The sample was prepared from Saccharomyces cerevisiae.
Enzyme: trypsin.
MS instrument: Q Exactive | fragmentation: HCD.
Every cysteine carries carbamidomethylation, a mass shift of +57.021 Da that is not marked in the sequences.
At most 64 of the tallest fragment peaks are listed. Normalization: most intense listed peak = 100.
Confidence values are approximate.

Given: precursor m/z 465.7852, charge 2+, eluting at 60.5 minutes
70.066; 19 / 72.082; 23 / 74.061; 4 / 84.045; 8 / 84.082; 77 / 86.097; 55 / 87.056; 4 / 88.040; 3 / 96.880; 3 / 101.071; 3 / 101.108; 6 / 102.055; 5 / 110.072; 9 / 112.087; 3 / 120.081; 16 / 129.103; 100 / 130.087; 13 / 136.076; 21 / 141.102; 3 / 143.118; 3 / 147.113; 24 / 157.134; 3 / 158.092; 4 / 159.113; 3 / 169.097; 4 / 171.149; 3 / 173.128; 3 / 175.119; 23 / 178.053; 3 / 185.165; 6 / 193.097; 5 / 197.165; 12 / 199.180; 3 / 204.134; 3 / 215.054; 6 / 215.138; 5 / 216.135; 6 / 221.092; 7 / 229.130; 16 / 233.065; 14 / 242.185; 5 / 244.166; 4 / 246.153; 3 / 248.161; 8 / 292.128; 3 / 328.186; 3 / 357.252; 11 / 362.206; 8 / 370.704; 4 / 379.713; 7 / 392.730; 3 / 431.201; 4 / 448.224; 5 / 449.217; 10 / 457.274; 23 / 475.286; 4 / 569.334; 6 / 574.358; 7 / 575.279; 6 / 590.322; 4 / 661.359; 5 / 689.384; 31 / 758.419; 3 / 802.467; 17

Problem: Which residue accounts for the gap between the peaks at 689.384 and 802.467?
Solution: The peaks are 113.083 apart, matching leucine or isoleucine (L/I) with residue mass 113.084.

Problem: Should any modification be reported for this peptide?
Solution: None.

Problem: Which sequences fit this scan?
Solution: KIDVLNTK - 99%

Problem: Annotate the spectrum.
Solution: {"y1": 147.11, "y2": 248.16, "y3": 362.21, "y4": 475.29, "y5": 574.36, "y6": 689.38, "y7": 802.47, "b2": 242.19, "b7++": 392.73, "y1-H2O": 129.10, "y1-NH3": 130.09, "a1": 101.11, "precursor-NH3++": 457.27, "int IDV": 328.19, "Imm-V": 72.08, "Imm-T": 74.06, "Imm-K-NH3": 84.08, "Imm-L/I": 86.10, "Imm-N": 87.06, "Imm-D": 88.04}